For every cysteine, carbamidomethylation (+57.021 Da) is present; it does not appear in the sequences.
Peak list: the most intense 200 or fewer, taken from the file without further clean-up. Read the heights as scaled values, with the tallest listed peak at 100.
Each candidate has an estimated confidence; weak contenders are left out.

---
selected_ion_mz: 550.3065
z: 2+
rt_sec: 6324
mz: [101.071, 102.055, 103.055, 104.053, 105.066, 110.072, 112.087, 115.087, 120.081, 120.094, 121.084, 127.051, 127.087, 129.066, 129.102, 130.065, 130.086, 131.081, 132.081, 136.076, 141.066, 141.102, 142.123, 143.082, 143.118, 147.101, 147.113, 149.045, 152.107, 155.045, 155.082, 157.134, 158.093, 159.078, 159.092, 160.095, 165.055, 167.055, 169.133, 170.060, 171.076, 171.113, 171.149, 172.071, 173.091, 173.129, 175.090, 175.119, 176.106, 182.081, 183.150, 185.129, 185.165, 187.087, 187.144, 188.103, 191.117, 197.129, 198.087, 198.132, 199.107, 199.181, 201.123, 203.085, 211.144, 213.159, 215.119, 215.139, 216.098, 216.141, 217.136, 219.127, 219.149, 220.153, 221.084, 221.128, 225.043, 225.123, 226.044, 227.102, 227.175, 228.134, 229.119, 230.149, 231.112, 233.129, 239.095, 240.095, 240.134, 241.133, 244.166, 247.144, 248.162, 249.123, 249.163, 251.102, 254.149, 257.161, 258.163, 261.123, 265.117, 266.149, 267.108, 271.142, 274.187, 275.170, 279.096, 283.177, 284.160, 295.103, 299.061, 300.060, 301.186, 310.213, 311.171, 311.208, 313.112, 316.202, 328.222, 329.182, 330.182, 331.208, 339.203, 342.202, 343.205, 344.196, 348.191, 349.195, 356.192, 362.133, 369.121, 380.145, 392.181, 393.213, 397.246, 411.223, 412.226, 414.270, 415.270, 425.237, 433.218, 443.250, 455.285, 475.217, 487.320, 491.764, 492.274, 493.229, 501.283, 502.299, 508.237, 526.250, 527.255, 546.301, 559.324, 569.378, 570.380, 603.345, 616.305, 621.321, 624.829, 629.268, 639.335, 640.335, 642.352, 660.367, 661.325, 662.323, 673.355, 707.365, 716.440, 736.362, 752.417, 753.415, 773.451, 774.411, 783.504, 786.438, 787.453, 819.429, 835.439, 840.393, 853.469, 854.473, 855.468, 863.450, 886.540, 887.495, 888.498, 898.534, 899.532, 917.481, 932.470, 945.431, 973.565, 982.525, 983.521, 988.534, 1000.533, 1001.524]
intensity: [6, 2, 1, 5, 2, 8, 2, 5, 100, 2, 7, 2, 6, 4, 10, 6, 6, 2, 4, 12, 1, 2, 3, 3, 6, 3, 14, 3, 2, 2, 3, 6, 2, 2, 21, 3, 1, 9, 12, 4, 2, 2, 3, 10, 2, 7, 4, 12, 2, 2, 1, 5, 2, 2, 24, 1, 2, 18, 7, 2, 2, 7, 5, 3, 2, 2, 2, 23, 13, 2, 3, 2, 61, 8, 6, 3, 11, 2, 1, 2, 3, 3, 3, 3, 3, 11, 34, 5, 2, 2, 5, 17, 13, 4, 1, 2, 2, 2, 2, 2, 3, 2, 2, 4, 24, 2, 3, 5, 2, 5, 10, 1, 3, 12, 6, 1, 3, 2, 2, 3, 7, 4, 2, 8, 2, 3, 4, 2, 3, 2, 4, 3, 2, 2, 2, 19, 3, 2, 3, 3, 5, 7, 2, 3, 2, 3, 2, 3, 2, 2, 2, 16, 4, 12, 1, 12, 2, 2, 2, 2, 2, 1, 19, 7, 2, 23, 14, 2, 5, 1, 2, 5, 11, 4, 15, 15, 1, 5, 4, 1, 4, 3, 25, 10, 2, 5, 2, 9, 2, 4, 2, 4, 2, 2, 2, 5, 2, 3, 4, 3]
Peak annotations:
147.113  y1
248.162  y2
411.223  y3
526.250  y4
639.335  y5
752.417  y6
853.469  y7
1000.533  y8
247.144  b2
348.191  b3
129.102  y1-H2O
130.086  y1-NH3
230.149  y2-H2O
393.213  y3-H2O
508.237  y4-H2O
621.321  y5-H2O
982.525  y8-H2O
491.764  y8-H2O²⁺
330.182  b3-H2O
219.149  a2
310.213  TLI-H2O internal
328.222  TLI internal
342.202  LID internal
362.133  DYT-H2O internal
380.145  DYT internal
392.181  IDY internal
443.250  TLID internal
493.229  IDYT internal
120.081  imm(F)
136.076  imm(Y)
121.084  imm(F) iso1
220.153  a2 iso1
249.163  y2 iso1
343.205  LID internal iso1
412.226  y3 iso1
527.255  y4 iso1
640.335  y5 iso1
753.415  y6 iso1
854.473  y7 iso1
983.521  y8-H2O iso1
Candidate: VFTLIDYTK
Certainty: very high, 99%
Other possibilities: -
Modifications: none; Molecular formula: C53H82N10O15; Monoisotopic mass: 1098.5961 Da; Error: +2.1 ppm; Intensity explained: 38%; Bonds covered: 8 of 8; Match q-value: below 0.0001; Species: Chlamydomonas reinhardtii; Precursor neutral mass: 1098.598 Da; Order not fixed by the main ion series: none

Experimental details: Sample species: Chlamydomonas reinhardtii. Sample details: strain: 21gr (CC-1690, mt+); genotype: wild type; material: cilia. Digest: trypsin. Mass spectrometer: Q Exactive HF. Fragmentation method: HCD.